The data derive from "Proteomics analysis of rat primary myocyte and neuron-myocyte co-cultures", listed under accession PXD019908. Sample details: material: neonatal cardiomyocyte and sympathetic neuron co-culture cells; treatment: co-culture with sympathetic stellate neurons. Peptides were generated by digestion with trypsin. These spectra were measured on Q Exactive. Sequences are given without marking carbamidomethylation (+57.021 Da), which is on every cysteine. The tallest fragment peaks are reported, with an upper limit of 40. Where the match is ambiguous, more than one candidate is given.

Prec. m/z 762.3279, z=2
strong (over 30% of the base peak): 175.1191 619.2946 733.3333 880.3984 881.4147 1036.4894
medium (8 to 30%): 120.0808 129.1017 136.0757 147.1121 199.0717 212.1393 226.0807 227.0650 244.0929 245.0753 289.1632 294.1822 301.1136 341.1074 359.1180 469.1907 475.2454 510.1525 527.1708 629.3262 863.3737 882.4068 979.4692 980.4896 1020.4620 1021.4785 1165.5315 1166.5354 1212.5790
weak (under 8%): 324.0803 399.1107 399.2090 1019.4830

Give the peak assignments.
y1 +R = 175.12, y3 +GG = 289.16, y6 +GSW = 619.29, y7 +N = 733.33, y8 +F = 880.40, y9 +V = 979.47, y10 +G = 1036.49, y11 +E = 1165.53, b2 +ED = 245.08, b3 +N = 359.12, y8-NH3 = 863.37, b2-H2O = 227.07, b3-H2O = 341.11, b5-H2O = 527.17, NE-H2O internal = 226.08, NE internal = 244.09, NEG internal = 301.11, immonium F = 120.08, y11 isotope = 1166.54

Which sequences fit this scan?
* EDNEGVFNGSWGGR [near certain, 99%]

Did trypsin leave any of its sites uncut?
None.

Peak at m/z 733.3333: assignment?
mz=733.3333; ion=y7; description=the last 7 residues (NGSWGGR), charge 1+

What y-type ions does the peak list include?
y1, y3, y6, y7, y8, y9, y10 and y11.